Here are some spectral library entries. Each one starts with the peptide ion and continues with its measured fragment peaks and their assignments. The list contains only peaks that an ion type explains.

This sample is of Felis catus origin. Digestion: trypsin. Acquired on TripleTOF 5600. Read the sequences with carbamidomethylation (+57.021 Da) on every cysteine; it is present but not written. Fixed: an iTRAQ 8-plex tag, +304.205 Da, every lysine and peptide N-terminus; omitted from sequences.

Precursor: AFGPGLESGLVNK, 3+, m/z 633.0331
- "155.0817","7" GP internal
- "212.1028","6" GPG internal
- "348.2500","7" a1+
- "376.2463","55" b1+
- "397.2108","5" PGLE internal
- "451.3175","36" y1+
- "495.3267","10" a2+
- "523.3155","45" b2+
- "548.3406","6" y2-NH3+
- "565.3581","68" y2+
- "580.3370","83" b3+
- "664.4374","18" y3+
- "677.3912","8" b4+
- "716.4046","4" b5-H2O+
- "734.4151","100" b5+
- "847.5073","20" b6+
- "921.5739","4" y6+
- "976.5325","12" b7+
- "1063.5886","5" b8+
- "1120.5793","31" b9+
- "1233.6782","4" b10+
Est. probability: 99%